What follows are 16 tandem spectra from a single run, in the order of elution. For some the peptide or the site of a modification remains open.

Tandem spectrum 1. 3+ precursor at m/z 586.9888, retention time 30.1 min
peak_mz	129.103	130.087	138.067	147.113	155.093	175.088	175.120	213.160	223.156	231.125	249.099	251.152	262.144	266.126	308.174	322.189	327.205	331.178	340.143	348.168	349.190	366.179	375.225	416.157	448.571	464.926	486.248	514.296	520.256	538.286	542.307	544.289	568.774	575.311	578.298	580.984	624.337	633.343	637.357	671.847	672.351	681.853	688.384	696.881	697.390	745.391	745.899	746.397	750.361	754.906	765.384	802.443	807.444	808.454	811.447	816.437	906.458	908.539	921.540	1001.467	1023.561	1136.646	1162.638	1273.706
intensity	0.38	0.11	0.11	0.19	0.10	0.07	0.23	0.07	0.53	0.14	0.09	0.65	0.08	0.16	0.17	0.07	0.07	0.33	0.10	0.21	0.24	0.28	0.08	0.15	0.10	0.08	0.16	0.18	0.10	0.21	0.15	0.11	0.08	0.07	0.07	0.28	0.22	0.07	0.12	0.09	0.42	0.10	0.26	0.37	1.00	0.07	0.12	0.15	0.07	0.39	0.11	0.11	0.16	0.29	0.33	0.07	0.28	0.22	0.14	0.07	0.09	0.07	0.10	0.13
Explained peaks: y1 +K at 147.113 | y2 +W(ox) at 349.190 | y3 +H at 486.248 | y11++ at 697.390 | y12++ +D at 754.906 | y13++ +L at 811.447 | b2 +HL at 251.152 | b3 +D at 366.179 | b11 at 1273.706 | b11++ at 637.357 | y1-H2O at 129.103 | y1-NH3 at 130.087 | y2-H2O at 331.178 | y11-H2O++ at 688.384 | y12-H2O++ at 745.899 | y12-NH3++ at 746.397 | y13-H2O++ at 802.443 | b3-H2O at 348.168 | b12-H2O++ at 696.881 | a2 at 223.156 | precursor-H2O+++ at 580.984 | int(HW(ox)) at 340.143
Proposed peptide: HLDPIRENLGKHW(ox)K [40%] / none of these [60%]

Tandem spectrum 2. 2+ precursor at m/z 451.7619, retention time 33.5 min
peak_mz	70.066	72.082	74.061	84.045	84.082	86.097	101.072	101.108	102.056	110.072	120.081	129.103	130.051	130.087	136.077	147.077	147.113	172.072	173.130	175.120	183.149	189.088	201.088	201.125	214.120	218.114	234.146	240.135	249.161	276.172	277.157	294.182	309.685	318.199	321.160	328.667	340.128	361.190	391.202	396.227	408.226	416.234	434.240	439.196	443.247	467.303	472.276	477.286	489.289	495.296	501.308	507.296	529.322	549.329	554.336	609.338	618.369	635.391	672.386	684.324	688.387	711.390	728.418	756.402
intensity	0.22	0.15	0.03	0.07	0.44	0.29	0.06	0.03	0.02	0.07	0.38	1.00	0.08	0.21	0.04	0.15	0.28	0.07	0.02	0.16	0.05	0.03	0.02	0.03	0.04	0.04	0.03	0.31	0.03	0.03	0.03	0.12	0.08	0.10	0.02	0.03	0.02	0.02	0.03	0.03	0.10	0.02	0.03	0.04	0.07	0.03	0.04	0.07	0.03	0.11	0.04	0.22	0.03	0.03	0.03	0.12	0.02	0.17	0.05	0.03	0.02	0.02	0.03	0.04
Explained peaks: y1 +K at 147.113 | y2 +F at 294.182 | y3 +N at 408.226 | y4 +V at 507.296 | y5 +K at 635.391 | y5++ at 318.199 | b4 at 396.227 | b5 +V at 495.296 | b6 +N at 609.338 | b7 +F at 756.402 | y1-H2O at 129.103 | y1-NH3 at 130.087 | y2-H2O at 276.172 | y2-NH3 at 277.157 | y3-NH3 at 391.202 | y5-NH3 at 618.369 | y5-NH3++ at 309.685 | b5-H2O at 477.286 | a3 at 240.135 | a5 at 467.303 | a7 at 728.418 | precursor-NH3++ at 443.247 | int(VN) at 214.120 | int(VNF) at 361.190 | V immonium at 72.082 | K-NH3 immonium at 84.082 | L/I immonium at 86.097 | K immonium at 101.108 | F immonium at 120.081
Proposed peptide: N(-nh3)GIKVNFK [40%] / none of these [60%]

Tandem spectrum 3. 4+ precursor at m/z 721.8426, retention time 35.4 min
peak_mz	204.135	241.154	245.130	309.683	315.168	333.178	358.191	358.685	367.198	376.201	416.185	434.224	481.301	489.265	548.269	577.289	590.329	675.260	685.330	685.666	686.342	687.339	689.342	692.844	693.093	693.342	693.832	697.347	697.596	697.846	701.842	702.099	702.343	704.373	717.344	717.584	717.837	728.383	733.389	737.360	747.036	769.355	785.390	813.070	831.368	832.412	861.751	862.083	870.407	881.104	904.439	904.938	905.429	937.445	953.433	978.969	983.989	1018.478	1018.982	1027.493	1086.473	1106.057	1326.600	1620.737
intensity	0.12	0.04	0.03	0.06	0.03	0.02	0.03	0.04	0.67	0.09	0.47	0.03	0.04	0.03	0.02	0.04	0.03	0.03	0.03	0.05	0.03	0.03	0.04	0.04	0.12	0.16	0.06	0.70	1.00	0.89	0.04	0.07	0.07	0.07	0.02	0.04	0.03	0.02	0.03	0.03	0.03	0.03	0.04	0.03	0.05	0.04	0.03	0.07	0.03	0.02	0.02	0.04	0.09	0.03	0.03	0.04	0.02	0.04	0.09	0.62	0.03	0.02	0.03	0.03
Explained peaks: y2 +GK at 204.135 | y3 +E at 333.178 | y4 +T at 434.224 | y5 +N at 548.269 | y8 +NFQ at 937.445 | y11 +PYE at 1326.600 | y15++ at 905.429 | y16++ +F at 978.969 | y17++ +P at 1027.493 | y17+++ at 685.330 | y19+++ +HD at 769.355 | b6 at 831.368 | b6++ at 416.185 | y3-H2O at 315.168 | y17-H2O++ at 1018.478 | y17-NH3++ at 1018.982 | b4-H3PO4 at 481.301 | b4-H3PO4++ at 241.154 | b5-H3PO4++ at 309.683 | b6-H3PO4 at 733.389 | b6-H3PO4++ at 367.198 | b8-H3PO4++ at 489.265 | precursor-H3PO4++++ at 697.347 | precursor-H2O++++ at 717.344 | precursor-NH3++++ at 717.584 | int(PF) at 245.130 | int(PFAQQR) at 728.383 | y17+++ 13C at 685.666 | precursor-H3PO4++++ 13C at 697.596 | precursor-H3PO4++++ 13C2 at 697.846 | precursor-NH3++++ 13C at 717.837
Proposed peptide: RRVS(ph)HDPFAQQRPYENFQNTEGK [95%]
Modified residues: phosphorylation on S4; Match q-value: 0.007; Organism: Homo sapiens; Residues the ladder does not order: R1-S4, H5-D6, A9-R12, P13-E15, N16-Q18, G22-K23

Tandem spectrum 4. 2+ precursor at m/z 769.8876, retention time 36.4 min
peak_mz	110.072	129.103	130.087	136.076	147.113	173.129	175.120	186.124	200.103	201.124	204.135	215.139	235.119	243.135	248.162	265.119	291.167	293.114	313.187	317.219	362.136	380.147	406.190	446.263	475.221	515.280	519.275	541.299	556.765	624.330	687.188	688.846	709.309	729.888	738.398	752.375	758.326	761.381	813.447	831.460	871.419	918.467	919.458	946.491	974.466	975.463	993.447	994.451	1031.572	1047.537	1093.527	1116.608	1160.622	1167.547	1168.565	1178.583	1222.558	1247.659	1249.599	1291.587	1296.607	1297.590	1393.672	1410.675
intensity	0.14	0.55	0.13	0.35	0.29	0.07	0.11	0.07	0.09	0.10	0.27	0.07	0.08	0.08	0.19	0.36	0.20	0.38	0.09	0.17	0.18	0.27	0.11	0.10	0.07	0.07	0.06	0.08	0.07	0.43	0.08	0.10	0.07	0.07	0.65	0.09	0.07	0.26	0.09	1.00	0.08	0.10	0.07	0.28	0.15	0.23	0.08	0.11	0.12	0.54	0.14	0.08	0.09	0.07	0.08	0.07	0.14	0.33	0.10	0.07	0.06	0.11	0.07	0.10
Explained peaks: y1 +K at 147.113 | y2 +G at 204.135 | y3 +L at 317.219 | y4 +E at 446.263 | y11 at 1297.590 | y12 +L at 1410.675 | b10 at 1222.558 | y1-H2O at 129.103 | y1-NH3 at 130.087 | y2-H2O at 186.124 | Y immonium at 136.076
Proposed peptide: KLEN(deam)C(cam)NYAVELGK [70%] / none of these [30%]

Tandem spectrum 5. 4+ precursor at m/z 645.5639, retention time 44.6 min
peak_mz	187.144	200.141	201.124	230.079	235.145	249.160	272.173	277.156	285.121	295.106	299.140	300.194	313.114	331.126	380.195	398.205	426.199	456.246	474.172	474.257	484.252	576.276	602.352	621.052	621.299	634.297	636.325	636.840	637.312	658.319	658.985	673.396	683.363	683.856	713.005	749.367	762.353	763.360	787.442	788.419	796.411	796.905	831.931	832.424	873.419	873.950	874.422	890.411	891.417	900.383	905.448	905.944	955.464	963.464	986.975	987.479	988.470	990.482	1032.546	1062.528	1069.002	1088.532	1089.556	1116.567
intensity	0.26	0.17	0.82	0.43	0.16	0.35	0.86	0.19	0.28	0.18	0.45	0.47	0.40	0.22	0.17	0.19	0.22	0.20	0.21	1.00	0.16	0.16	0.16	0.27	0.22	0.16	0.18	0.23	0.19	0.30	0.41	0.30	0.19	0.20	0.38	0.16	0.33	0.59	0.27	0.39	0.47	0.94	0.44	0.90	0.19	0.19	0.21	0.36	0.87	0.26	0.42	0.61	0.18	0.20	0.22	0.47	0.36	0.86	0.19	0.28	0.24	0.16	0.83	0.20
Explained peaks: y4 at 474.257 | y5 +K at 602.352 | y6 +A at 673.396 | y7 +N at 787.442 | y12++ at 683.363 | y14++ +PE at 796.411 | y15++ +A at 831.931 | y16++ +M(ox) at 905.448 | y17++ +Y at 986.975 | y17+++ at 658.319 | b3 +N(deam)GG at 230.079 | b4 +T at 331.126 | y4-H2O at 456.246 | b4-H2O at 313.114 | b5-H2O at 426.199 | int(EHL) at 380.195 | int(YYM(ox)) at 474.172 | y16++ 13C at 905.944 | y17++ 13C at 987.479
Proposed peptide: N(deam)GGTLYYM(ox)APEHLNDVNAKPTEK [85%] / NGGTLYYM(ox)APEHLNDVN(deam)AKPTEK [10%]
Positional isomers that this scan does not fully resolve.
Modified residues: deamidation on N1 and oxidation on M8; Organism: Homo sapiens; Residues the ladder does not order: N1-G3, L5-Y6, P10-E11, H12-V16, P20-K23

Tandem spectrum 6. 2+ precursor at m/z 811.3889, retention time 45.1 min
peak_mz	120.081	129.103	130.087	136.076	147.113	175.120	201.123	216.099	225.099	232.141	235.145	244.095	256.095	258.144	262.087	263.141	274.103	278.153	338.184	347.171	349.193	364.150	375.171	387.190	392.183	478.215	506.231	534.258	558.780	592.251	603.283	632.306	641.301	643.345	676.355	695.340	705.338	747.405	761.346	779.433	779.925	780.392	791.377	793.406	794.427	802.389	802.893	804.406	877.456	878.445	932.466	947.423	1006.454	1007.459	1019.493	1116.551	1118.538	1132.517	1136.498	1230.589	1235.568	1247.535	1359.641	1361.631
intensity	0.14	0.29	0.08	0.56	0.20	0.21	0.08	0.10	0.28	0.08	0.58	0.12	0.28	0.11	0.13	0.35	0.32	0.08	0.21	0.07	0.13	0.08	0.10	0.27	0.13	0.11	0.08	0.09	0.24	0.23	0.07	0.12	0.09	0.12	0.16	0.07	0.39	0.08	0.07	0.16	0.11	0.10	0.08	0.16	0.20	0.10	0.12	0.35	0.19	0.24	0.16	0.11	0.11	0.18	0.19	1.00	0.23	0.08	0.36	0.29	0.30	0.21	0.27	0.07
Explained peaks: y1 +R at 175.120 | y3 +C(cam)E(me) at 478.215 | y4 +N at 592.251 | y5 +L at 705.338 | y6 +V at 804.406 | y7 +Q at 932.466 | y8 +S at 1019.493 | y9 +P at 1116.551 | y9++ at 558.780 | y10 +N at 1230.589 | y11 +E at 1359.641 | b2 +YV at 263.141 | b3 +E at 392.183 | b4 +N at 506.231 | b5 +P at 603.283 | a2 at 235.145 | precursor-H2O++ at 802.389 | int(SQ) at 216.099 | int(EN) at 244.095 | Y immonium at 136.076 | precursor-H2O++ 13C at 802.893
Proposed peptide: YVENPSQVLNC(cam)E(me)R [90%]
Modified residues: carbamidomethylation on C11 and methylation on E12; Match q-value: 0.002; Organism: Homo sapiens; Residues the ladder does not order: Y1-V2, C11-E12

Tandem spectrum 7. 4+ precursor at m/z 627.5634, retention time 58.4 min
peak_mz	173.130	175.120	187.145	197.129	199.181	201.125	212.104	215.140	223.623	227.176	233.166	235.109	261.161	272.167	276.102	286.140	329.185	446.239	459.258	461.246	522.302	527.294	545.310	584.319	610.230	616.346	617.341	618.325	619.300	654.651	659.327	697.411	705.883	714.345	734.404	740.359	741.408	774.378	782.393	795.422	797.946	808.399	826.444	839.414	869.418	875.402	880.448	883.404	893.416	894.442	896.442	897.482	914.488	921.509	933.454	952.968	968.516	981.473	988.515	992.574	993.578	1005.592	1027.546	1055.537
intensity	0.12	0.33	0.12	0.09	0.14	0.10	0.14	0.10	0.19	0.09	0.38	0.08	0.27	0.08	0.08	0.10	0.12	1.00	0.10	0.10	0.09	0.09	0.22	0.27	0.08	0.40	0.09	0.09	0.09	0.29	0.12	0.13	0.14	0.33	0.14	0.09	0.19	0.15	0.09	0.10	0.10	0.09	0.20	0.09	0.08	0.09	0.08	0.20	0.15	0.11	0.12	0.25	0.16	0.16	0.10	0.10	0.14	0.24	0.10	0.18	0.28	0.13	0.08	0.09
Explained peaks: y1 +R at 175.120 | y5 at 659.327 | y13++ at 774.378 | y14++ +W(diox) at 883.404 | y16++ +PV at 981.473 | y16+++ at 654.651 | b2 +LF at 261.161 | a2 at 233.166
Proposed peptide: LFVGEPVW(diox)TAYNRPADHFEAR [40%] / none of these [60%]

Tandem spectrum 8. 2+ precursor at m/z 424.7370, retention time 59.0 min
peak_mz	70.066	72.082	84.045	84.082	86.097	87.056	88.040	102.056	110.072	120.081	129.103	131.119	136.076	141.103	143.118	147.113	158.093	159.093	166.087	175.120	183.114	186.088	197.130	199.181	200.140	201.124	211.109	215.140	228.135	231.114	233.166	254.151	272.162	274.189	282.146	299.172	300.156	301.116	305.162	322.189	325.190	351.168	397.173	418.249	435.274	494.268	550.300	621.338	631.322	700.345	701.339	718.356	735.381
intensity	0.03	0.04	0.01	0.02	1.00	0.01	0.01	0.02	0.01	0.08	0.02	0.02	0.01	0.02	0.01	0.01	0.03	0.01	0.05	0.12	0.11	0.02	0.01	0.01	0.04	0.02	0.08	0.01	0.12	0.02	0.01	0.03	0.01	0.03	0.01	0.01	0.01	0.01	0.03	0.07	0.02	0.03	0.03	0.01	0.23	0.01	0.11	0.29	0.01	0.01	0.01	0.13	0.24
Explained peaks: y1 +R at 175.120 | y2 +F at 322.189 | y3 +L at 435.274 | y4 +D at 550.300 | y5 +A at 621.338 | y6 +N at 735.381 | b2 +LN at 228.135 | b3 +A at 299.172 | y1-NH3 at 158.093 | y2-NH3 at 305.162 | y3-NH3 at 418.249 | y6-NH3 at 718.356 | b2-NH3 at 211.109 | b3-NH3 at 282.146 | b4-NH3 at 397.173 | a2 at 200.140 | int(NA) at 186.088 | int(ADL) at 300.156 | int(NAD) at 301.116 | L/I immonium at 86.097 | N immonium at 87.056 | D immonium at 88.040 | F immonium at 120.081
Proposed peptide: LNADLFR [99%]
Modified residues: none; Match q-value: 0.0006; Peptide ends: one end was not made by the enzyme; Residues the ladder does not order: none

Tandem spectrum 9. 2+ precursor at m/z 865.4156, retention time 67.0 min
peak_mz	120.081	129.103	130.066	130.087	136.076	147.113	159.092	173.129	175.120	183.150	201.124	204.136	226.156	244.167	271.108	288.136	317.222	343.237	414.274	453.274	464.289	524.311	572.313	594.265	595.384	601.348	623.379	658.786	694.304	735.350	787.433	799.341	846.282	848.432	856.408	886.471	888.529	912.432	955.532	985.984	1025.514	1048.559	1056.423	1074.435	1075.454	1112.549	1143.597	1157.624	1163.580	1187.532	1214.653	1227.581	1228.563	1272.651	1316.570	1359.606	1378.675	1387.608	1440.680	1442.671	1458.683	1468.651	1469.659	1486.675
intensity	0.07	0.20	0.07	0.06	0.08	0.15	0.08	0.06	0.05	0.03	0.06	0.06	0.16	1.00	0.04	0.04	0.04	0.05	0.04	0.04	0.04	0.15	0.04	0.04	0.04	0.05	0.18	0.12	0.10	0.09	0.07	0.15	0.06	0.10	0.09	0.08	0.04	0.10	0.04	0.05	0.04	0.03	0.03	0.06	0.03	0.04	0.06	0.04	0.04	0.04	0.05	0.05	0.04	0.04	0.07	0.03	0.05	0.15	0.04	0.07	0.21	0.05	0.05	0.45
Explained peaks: y1 +K at 147.113 | y2 +P at 244.167 | y3 +V at 343.237 | y4 +A at 414.274 | y11 at 1157.624 | y12 +G at 1214.653 | b11 at 1074.435 | b12 +L at 1187.532 | b13 +E at 1316.570 | b14 +A at 1387.608 | b15 +V at 1486.675 | y1-H2O at 129.103 | y1-NH3 at 130.087 | y2-H2O at 226.156 | b11-H2O at 1056.423 | b15-H2O at 1468.651 | a14 at 1359.606 | a15 at 1458.683 | precursor-H2O++ at 856.408 | int(PLLE) at 453.274 | int(PLLEA) at 524.311 | int(PLLEAV) at 623.379 | b15-H2O 13C at 1469.659
Proposed peptide: EGEEAGPGDPLLEAVPK with a sodium ion in place of a proton (+21.982 Da) (unlocalised) [90%]
Organism: Homo sapiens

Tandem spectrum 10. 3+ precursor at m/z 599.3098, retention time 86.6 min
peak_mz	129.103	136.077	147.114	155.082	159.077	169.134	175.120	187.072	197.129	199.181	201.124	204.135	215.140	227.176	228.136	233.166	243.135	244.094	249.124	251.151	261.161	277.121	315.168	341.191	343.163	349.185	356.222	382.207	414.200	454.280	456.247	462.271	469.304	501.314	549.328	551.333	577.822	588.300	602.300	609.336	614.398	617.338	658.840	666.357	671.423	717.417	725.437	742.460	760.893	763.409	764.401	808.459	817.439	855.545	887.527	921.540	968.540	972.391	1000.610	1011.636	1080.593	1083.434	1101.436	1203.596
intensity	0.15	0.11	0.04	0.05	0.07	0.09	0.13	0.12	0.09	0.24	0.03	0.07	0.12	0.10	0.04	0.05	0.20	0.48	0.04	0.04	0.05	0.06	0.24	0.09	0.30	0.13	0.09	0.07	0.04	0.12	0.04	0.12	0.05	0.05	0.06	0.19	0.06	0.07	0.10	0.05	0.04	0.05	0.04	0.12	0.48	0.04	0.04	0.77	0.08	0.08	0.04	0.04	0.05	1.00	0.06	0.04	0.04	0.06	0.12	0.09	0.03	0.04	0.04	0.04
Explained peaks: y1 +K at 147.114 | y2 +G at 204.135 | y3 +H at 341.191 | y4 +L at 454.280 | y5 +Y at 617.338 | y8 +GM(ox)C(triox) at 972.391 | y9 +E at 1101.436 | b2 +II at 227.176 | b4 +LE at 469.304 | y1-H2O at 129.103 | y9-H2O at 1083.434 | a2 at 199.181 | Y immonium at 136.077
Proposed peptide: IILEIIEGM(ox)C(triox)YLHGK [40%] / none of these [60%]

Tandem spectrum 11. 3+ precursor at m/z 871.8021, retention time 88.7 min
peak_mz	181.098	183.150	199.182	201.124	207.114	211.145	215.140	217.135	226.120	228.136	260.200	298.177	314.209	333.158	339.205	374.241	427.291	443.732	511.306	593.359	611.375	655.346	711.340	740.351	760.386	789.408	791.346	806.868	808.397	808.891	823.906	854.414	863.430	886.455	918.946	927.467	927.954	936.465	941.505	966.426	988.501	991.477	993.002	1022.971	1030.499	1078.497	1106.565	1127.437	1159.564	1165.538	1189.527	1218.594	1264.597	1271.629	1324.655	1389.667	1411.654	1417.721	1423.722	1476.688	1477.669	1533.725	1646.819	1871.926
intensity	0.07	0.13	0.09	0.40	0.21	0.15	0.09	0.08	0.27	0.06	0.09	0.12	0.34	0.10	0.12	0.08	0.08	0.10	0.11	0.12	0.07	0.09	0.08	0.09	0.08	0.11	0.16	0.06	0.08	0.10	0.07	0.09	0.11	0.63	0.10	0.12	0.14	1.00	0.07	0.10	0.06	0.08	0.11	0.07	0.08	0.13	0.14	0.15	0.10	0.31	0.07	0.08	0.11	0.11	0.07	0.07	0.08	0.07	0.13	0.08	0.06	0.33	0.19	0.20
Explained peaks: y2 +LK at 260.200 | y3 +N at 374.241 | y4 +H at 511.306 | y8 at 941.505 | y9 +W(diox) at 1159.564 | y11 +TE at 1389.667 | y12 +S at 1476.688 | y13 +G at 1533.725 | y14 +I at 1646.819 | y14++ at 823.906 | y16 +PQ at 1871.926 | y16++ at 936.465 | y17++ +I at 993.002 | b2 +SL at 201.124 | b3 +L at 314.209 | b4 +L at 427.291 | y16-H2O++ at 927.467 | y16-NH3++ at 927.954 | b6-H2O at 611.375 | int(IP-CO) at 183.150 | int(IP) at 211.145 | int(LT) at 215.140 | int(PQ) at 226.120 | int(NL) at 228.136 | int(IPQ) at 339.205
Proposed peptide: SLLLTTIPQIGSTEW(diox)SETLHNLK [90%]
Modified residues: dioxidation on W15; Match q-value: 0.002; Organism: Homo sapiens; Residues the ladder does not order: S1-L2, P8-Q9, T13-E14, S16-L19, L22-K23

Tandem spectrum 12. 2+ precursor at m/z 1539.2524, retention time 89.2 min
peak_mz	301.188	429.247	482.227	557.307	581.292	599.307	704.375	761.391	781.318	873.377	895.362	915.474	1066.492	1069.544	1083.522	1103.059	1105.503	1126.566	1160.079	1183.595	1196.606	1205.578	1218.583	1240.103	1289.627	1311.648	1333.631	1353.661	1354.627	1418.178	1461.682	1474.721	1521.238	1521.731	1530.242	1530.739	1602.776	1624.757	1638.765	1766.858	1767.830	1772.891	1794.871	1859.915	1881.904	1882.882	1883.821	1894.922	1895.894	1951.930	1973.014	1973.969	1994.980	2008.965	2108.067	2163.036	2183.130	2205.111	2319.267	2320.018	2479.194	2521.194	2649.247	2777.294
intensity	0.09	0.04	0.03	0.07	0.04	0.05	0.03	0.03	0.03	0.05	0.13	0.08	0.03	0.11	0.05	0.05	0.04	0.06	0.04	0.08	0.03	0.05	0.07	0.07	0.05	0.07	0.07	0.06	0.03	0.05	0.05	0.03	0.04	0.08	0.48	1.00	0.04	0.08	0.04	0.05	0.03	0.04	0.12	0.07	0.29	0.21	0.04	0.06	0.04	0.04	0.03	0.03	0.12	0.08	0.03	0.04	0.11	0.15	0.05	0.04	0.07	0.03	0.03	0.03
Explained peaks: none
Proposed peptide: unassigned

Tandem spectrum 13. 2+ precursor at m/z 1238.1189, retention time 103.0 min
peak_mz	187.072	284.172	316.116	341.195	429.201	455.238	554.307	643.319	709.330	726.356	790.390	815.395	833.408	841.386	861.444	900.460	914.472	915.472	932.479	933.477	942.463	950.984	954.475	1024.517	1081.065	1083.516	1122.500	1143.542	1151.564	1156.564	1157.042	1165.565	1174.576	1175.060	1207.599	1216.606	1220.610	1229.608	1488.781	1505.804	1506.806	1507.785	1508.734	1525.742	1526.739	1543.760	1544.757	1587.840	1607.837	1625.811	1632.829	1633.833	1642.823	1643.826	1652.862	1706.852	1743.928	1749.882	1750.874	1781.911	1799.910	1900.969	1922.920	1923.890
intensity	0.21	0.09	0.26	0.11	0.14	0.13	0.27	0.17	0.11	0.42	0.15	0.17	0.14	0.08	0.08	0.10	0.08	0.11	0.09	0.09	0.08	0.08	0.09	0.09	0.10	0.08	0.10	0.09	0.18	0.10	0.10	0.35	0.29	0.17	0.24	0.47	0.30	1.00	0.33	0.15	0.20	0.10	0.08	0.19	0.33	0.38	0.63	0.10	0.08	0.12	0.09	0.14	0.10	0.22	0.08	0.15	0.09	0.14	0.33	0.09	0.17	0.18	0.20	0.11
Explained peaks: y2 +HK at 284.172 | y3 +G at 341.195 | y4 +N at 455.238 | y5 +V at 554.307 | y7 +GD at 726.356 | y8 +D at 841.386 | y9 +L at 954.475 | y14 at 1543.760 | y15 +V at 1642.823 | b2 +GE at 187.072 | b3 +E at 316.116 | b4 +L at 429.201 | b8 at 833.408 | b9 +V at 932.479 | b16 at 1749.882 | y7-NH3 at 709.330 | y14-H2O at 1525.742 | y14-NH3 at 1526.739 | y15-NH3 at 1625.811 | b8-H2O at 815.395 | b9-H2O at 914.472 | precursor-NH3++ at 1229.608 | b9 13C at 933.477 | y14 13C at 1544.757
Proposed peptide: GEELFTGVVPILVELDGDVNGHK + a potassium ion in place of a proton (+37.956 Da) (site open) [90%]
Organism: Aequorea victoria

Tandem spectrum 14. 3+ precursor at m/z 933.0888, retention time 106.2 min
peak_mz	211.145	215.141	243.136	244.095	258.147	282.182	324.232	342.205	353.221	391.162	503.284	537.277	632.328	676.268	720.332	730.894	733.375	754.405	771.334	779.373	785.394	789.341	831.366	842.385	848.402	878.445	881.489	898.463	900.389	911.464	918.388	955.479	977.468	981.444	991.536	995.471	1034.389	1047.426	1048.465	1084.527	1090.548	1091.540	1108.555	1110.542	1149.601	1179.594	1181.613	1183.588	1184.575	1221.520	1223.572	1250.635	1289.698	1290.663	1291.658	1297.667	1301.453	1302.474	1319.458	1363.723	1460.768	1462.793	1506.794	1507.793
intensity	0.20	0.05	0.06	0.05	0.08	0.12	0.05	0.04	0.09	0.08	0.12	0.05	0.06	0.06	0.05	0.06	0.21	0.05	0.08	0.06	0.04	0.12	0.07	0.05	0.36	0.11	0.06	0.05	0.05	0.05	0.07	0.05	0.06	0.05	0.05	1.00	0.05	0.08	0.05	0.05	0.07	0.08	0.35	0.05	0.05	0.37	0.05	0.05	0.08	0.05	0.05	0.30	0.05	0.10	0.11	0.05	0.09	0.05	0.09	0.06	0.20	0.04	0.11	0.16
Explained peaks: y4 at 503.284 | y5 +E at 632.328 | y6 +T at 733.375 | y7 +D at 848.402 | y8 +F at 995.471 | y9 +I at 1108.555 | y10 +A at 1179.594 | y11 +A at 1250.635 | y12 +I at 1363.723 | y13 +P at 1460.768 | y13++ at 730.894 | y2-H2O at 258.147 | y8-H2O at 977.468 | y9-H2O at 1090.548 | b3-H3PO4 at 244.095 | b4-H3PO4 at 391.162 | int(PI) at 211.145 | int(TL) at 215.141 | int(LE) at 243.136 | int(PIA) at 282.182 | int(PIAA) at 353.221
Proposed peptide: SS(ph)SFSDTLEESSPIAAIFDTENLEK [20%] / SSS(ph)FSDTLEESSPIAAIFDTENLEK [20%] / SSSFSDTLEESS(ph)PIAAIFDTENLEK [20%] / SSSFS(ph)DTLEESSPIAAIFDTENLEK [15%] / none of these [25%]
Positional isomers that this scan does not fully resolve.

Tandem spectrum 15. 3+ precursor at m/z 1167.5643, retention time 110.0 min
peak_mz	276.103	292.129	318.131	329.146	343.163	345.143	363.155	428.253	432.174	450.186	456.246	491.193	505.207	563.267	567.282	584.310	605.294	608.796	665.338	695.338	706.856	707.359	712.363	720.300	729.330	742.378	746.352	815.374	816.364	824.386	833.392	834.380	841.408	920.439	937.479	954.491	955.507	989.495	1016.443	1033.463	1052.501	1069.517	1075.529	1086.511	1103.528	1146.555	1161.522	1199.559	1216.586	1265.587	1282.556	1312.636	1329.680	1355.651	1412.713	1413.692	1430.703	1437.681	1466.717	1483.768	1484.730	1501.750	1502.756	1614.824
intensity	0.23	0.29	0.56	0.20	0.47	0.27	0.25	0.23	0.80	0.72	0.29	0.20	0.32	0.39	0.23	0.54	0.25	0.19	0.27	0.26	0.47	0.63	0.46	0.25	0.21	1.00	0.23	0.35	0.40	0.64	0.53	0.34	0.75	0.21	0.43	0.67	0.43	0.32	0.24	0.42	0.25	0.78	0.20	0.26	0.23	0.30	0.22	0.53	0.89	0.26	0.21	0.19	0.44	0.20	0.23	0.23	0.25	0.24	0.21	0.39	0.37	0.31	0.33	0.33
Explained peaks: y3 +ETN at 363.155 | y4 +S at 450.186 | y5 +I at 563.267 | y8 +QTQ at 920.439 | y11 +SQM(ox) at 1282.556 | b3 +LDN at 343.163 | b4 +L at 456.246 | b5 +Q at 584.310 | b6 +Q at 712.363 | b7 +E at 841.408 | b8 +I at 954.491 | b9 +D at 1069.517 | b10 +F at 1216.586 | b11 +L at 1329.680 | b12 +T at 1430.703 | b13 +A at 1501.750 | b14 +L at 1614.824 | y3-H2O at 345.143 | y4-H2O at 432.174 | b5-NH3 at 567.282 | b6-NH3 at 695.338 | b7-NH3 at 824.386 | b8-NH3 at 937.479 | b9-NH3 at 1052.501 | b10-NH3 at 1199.559 | b11-NH3 at 1312.636 | b12-H2O at 1412.713 | b12-NH3 at 1413.692 | b13-H2O at 1483.768 | b13-NH3 at 1484.730 | a4 at 428.253 | int(QM(ox)) at 276.103 | int(YQ) at 292.129 | int(SET) at 318.131 | int(QAE) at 329.146 | int(SQM(ox)Q) at 491.193 | int(QM(ox)QT) at 505.207 | b13 13C at 1502.756
Proposed peptide: LDNLQQEIDFLTALYQAELSQM(ox)QTQISETN [99%]
Modified residues: oxidation on M22; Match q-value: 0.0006; Organism: Homo sapiens; Peptide ends: one end was not made by the enzyme; Residues the ladder does not order: L1-N3, Y15-L19, S20-M22, Q23-Q25, E28-N30

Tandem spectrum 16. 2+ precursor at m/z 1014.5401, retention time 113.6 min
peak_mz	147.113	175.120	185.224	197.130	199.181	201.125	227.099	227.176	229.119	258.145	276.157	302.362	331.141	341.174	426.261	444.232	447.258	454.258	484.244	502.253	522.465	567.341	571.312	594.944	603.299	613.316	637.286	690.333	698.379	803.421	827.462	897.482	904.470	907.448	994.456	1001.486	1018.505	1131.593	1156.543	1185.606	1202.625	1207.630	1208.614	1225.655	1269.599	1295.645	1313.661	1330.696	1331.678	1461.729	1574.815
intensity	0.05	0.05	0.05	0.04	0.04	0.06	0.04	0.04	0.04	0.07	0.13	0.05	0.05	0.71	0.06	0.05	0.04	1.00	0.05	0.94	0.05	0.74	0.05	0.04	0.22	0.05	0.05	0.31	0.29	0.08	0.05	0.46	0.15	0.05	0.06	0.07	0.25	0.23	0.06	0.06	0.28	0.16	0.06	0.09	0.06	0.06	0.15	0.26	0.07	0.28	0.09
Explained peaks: none
Proposed peptide: none found

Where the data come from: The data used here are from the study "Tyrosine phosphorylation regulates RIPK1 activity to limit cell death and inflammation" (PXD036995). This one is from Homo sapiens. The sample: strain: HEK293T; material: cells; genotype: overexpression of Flag-tagged human RIPK1; treatment: anti-Flag pull-down of Flag-RIPK1; extract: anti-Flag immunoprecipitate, in-gel tryptic digest. Proteolysis was carried out with trypsin. Data were collected with HCD fragmentation on Orbitrap Fusion.